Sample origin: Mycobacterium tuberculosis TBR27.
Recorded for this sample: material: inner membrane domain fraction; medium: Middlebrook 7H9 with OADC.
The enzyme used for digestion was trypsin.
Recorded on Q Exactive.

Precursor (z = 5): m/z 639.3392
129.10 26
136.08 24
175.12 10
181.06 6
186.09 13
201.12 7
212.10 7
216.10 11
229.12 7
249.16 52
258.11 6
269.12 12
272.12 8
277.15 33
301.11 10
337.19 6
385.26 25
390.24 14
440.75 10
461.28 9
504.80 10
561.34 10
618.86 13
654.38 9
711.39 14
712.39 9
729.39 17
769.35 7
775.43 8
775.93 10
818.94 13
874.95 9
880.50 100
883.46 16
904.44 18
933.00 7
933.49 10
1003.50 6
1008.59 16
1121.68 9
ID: YIIAPNGLSQGDVVESGANADIKPGNNLPLR
Probability correct: 99%
Bond coverage: 16 of 30
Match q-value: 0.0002
Protein: Large ribosomal subunit protein uL2 (rplB, P9WHA5)
Location: 104-134
Species: Mycobacterium tuberculosis
Order not shown by the fragments: Y1-I2, P5-G7, L8-V13, G17-A18, P24-L28, P29-L30
Explained peaks:
  175.12 y1
  385.26 y3
  880.50 y8
  440.75 y8^2
  1008.59 y9
  504.80 y9^2
  1121.68 y10
  561.34 y10^2
  618.86 y11^2
  654.38 y12^2
  711.39 y13^2
  775.43 y15^2
  818.94 y16^2
  883.46 y17^2
  933.00 y18^2
  277.15 b2
  390.24 b3
  461.28 b4
  729.39 b7
  874.95 y17-NH3^2
  249.16 a2
  186.09 int QG
  201.12 int LS
  212.10 int PN
  216.10 int SQ
  229.12 int VE
  269.12 int PNG
  272.12 int GDV
  301.11 int QGD
  136.08 Imm-Y
  775.93 y15^2 iso1
  933.49 y18^2 iso1